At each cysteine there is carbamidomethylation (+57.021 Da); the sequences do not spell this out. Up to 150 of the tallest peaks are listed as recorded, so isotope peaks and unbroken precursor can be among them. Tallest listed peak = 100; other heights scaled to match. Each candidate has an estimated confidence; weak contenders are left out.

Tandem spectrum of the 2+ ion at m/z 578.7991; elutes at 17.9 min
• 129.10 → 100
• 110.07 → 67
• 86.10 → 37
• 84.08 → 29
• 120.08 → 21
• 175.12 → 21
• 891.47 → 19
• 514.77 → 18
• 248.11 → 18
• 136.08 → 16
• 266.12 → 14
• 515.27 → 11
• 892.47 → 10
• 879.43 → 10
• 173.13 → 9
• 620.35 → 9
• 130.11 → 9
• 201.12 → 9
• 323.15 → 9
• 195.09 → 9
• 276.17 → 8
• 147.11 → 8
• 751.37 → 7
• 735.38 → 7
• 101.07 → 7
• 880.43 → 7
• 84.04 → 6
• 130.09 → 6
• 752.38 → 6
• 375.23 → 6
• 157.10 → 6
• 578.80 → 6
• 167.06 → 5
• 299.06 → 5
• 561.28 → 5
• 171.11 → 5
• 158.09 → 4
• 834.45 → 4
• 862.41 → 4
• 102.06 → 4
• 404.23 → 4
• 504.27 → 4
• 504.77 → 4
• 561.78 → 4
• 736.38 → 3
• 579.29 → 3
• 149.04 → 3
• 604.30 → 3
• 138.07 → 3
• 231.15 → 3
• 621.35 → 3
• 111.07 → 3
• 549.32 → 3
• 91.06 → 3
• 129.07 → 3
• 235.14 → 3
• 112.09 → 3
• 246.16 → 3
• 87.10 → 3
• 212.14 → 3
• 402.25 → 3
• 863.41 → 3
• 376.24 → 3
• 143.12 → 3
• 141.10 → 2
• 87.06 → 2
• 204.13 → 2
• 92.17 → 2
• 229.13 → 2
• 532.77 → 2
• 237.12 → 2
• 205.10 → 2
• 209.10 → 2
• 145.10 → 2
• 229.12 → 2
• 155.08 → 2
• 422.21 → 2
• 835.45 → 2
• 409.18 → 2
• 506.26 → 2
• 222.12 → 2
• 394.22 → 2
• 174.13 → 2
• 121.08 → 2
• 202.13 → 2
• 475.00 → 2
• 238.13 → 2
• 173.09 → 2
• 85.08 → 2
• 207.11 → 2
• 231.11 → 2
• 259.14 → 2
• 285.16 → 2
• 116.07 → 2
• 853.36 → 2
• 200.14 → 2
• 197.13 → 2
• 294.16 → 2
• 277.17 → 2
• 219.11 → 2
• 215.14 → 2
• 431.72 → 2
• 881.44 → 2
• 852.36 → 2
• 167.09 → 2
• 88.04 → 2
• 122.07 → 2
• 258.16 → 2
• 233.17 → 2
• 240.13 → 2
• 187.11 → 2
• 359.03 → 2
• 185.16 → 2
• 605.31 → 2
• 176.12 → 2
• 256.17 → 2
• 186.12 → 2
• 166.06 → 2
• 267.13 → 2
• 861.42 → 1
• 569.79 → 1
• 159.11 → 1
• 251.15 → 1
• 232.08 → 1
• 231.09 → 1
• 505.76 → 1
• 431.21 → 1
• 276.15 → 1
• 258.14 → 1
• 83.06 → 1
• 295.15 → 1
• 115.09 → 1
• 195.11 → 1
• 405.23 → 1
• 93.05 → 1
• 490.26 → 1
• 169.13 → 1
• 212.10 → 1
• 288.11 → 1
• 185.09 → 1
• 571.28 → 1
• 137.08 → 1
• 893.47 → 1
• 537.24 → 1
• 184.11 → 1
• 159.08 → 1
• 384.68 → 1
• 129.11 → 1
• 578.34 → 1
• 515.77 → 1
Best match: GAHGVDAFGVAR (prob. 0.99)
Mods: none
Chemical formula: C50H77N17O15
Error: +4.4 ppm
Share of listed intensity explained: 39%
Backbone bonds with an ion: 9 of 11
Stretches of unproven order: G1-A2, G9-V10
Peak identities: H immonium = 110.07 | F immonium = 120.08 | y1 = 175.12 | y9 = 891.47 | y10++ = 514.77 | b3-H2O = 248.11 | b3 = 266.12 | y10++ 13C = 515.27 | y9 13C = 892.47 | y6 = 620.35 | b4 = 323.15 | y7 = 735.38 | a2 = 101.07 | precursor++ = 578.80 | y1-NH3 = 158.09 | y8 = 834.45 | y7 13C = 736.38 | precursor++ 13C = 579.29 | y6 13C = 621.35 | H immonium 13C = 111.07 | y5 = 549.32 | b2 = 129.07 | R-NH3 immonium = 112.09 | y2 = 246.16 | y4 = 402.25 | y2-NH3 = 229.13 | b5 = 422.21 | y8 13C = 835.45 | internal-HGVD = 409.18 | a5 = 394.22 | F immonium 13C = 121.08 | a3 = 238.13 | internal-HGV = 294.16 | D immonium = 88.04 | y1 13C = 176.12 | b3 13C = 267.13 | precursor-H2O++ = 569.79 | y10-H2O++ = 505.76 | a4 = 295.15 | y9 13C2 = 893.47 | b6 = 537.24 | R immonium = 129.11 | y10++ 13C2 = 515.77

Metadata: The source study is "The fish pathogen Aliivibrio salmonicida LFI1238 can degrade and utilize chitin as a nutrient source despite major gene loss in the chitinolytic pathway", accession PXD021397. The sample derives from Aliivibrio salmonicida LFI1238. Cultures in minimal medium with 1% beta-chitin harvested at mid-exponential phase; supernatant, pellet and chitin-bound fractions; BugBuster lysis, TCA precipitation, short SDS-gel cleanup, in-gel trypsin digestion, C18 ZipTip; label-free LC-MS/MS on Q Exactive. Conditions of this sample: strain: LFI1238; medium: minimal medium with 1% beta-chitin as sole carbon source; time: mid-exponential phase. Digestion protease: trypsin. For these measurements the instrument was Q Exactive and fragmentation was done by HCD.